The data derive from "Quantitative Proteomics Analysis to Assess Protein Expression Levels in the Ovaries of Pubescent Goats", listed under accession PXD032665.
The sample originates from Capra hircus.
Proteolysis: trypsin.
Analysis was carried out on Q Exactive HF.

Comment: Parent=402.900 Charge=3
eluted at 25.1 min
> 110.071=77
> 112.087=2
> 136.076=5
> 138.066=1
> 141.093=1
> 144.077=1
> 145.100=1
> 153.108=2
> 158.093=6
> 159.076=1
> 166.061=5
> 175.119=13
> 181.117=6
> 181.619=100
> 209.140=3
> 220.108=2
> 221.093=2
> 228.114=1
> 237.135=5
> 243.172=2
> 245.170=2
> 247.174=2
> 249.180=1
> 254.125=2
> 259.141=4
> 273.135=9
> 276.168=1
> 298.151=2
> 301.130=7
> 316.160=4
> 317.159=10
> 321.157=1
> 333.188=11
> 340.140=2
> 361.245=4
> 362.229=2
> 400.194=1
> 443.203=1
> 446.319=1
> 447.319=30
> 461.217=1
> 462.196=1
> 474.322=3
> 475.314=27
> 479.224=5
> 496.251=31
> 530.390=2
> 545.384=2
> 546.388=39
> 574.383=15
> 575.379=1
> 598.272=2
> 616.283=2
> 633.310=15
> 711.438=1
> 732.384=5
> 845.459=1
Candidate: [+304.2054]-GLVEDTLR
Reliability: 0.75
Not ruled out: nothing close
Matched peaks: {"immonium R-NH3": 112.09, "y1-NH3": 158.09, "y1": 175.12, "y5++": 317.16, "b1": 362.23, "a2": 447.32, "b2": 475.31, "a3": 546.39, "b3": 574.38, "y5-NH3": 616.28, "y5": 633.31, "y6": 732.38, "y7": 845.46}